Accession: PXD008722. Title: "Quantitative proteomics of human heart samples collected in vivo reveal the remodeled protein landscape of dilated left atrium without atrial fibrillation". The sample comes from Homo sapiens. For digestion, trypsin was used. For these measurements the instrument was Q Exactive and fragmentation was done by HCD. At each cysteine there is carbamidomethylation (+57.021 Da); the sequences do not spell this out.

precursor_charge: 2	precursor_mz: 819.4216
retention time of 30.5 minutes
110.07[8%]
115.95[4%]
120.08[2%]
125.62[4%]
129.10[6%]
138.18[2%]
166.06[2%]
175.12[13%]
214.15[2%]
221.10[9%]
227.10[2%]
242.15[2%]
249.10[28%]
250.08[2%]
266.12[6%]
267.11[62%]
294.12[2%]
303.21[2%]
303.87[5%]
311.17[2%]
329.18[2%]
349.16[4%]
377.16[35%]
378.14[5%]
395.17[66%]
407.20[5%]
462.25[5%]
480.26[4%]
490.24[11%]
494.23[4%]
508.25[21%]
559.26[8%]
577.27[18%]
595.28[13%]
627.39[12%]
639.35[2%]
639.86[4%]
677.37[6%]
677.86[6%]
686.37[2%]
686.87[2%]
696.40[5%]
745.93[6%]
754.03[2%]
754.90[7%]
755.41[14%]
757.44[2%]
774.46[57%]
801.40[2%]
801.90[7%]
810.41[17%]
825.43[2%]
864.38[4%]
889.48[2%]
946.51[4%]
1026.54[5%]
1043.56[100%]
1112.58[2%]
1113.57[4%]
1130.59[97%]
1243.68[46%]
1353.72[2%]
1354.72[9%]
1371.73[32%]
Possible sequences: {"EHQISPGDFPNLKR": "99%"}
Molecular formula: C72H112N22O22
Calculated mass: 1636.8322 Da
Precursor error: -2.1 ppm
Share of listed intensity explained: 87%
Cleavages seen: 11 of 13
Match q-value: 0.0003
Residues the ladder does not order: P10-L12
Annotated peaks:
110.07[8%] <Imm-H>
115.95[4%] <unknown>
120.08[2%] <Imm-F>
125.62[4%] <unknown>
129.10[6%] <unknown>
138.18[2%] <unknown>
166.06[2%] <unknown>
175.12[13%] <y1>
214.15[2%] <int QI-CO>
221.10[9%] <unknown>
227.10[2%] <unknown>
242.15[2%] <int QI>
249.10[28%] <b2-H2O>
250.08[2%] <unknown>
266.12[6%] <int HQ>
267.11[62%] <b2>
294.12[2%] <unknown>
303.21[2%] <y2>
303.87[5%] <unknown>
311.17[2%] <int QIS-H2O>
329.18[2%] <int QIS>
349.16[4%] <unknown>
377.16[35%] <b3-H2O>
378.14[5%] <b3-NH3>
395.17[66%] <b3>
407.20[5%] <unknown>
462.25[5%] <unknown>
480.26[4%] <a4>
490.24[11%] <b4-H2O>
494.23[4%] <unknown>
508.25[21%] <b4>
559.26[8%] <unknown>
577.27[18%] <b5-H2O>
595.28[13%] <b5>
627.39[12%] <y5>
639.35[2%] <unknown>
639.86[4%] <unknown>
677.37[6%] <y12-H2O²⁺>
677.86[6%] <y12-NH3²⁺>
686.37[2%] <y12²⁺>
686.87[2%] <y12²⁺ M+1>
696.40[5%] <unknown>
745.93[6%] <unknown>
754.03[2%] <unknown>
754.90[7%] <y13²⁺>
755.41[14%] <unknown>
757.44[2%] <y6-NH3>
774.46[57%] <y6>
801.40[2%] <unknown>
801.90[7%] <unknown>
810.41[17%] <parent-H2O²⁺>
825.43[2%] <unknown>
864.38[4%] <b8>
889.48[2%] <y7>
946.51[4%] <y8>
1026.54[5%] <y9-NH3>
1043.56[100%] <y9>
1112.58[2%] <y10-H2O>
1113.57[4%] <y10-NH3>
1130.59[97%] <y10>
1243.68[46%] <y11>
1353.72[2%] <y12-H2O>
1354.72[9%] <y12-NH3>
1371.73[32%] <y12>